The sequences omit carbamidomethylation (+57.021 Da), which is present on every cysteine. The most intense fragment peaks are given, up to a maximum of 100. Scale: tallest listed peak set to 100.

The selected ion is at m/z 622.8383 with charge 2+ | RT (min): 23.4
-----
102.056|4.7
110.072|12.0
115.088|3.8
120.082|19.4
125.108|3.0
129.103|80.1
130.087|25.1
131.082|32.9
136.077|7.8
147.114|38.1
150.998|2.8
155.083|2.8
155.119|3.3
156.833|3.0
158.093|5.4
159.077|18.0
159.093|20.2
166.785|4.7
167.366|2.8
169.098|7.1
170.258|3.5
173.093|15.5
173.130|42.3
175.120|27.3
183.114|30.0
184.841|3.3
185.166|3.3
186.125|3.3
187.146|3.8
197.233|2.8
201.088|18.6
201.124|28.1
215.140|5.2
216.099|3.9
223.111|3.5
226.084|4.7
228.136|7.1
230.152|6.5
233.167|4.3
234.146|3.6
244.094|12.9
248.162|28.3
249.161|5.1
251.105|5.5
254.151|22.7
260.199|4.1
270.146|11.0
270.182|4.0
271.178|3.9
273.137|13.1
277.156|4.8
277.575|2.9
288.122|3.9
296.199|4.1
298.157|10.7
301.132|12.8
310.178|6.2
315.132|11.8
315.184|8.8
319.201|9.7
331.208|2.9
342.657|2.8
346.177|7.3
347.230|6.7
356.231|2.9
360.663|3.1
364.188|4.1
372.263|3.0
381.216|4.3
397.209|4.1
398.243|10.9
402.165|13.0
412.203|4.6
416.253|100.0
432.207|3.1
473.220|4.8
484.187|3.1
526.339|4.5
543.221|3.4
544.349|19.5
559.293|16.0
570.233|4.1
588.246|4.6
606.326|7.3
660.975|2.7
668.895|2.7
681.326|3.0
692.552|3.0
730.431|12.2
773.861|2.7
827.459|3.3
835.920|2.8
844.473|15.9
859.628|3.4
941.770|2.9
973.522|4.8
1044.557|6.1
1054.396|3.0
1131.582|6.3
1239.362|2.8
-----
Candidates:
1. ISAENWKPATK	99%
Modified residues: none
Formula: C56H89N15O17
Precursor error: +4.8 ppm
Interpreted peaks: E immonium 102.056, y1-H2O 129.103, y1-NH3 130.087, int(SA-CO) 131.082, y1 147.114, int(AT-H2O) 155.083, int(SA) 159.077, W immonium 159.093, int(PA) 169.098, int(AT) 173.093, a2 173.130, b2-H2O 183.114, int(AE) 201.088, b2 201.124, int(EN-CO) 216.099, int(EN-H2O) 226.084, y2-H2O 230.152, int(EN) 244.094, y2 248.162, b3-H2O 254.151, int(PAT) 270.146, int(NW-CO) 273.137, int(SAE) 288.122, int(NW) 301.132, int(AEN) 315.132, int(WK) 315.184, y3 319.201, y4-H2O 398.243, int(SAEN) 402.165, y4 416.253, y5-H2O 526.339, y5 544.349, y6 730.431, y7 844.473, y8 973.522, y9 1044.557, y10 1131.582

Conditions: Material from Homo sapiens was analysed. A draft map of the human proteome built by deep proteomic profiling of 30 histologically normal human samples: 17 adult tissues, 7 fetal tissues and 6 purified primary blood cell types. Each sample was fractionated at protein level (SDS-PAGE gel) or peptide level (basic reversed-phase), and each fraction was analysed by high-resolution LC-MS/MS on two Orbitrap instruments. Sample details: clinical group: histologically normal; time: adult; material: B cells; extract: basic reversed-phase peptide fractionation; method: basic reversed-phase fractionation, LTQ Orbitrap Velos; fraction: 26. The technique used to fragment the peptides was HCD.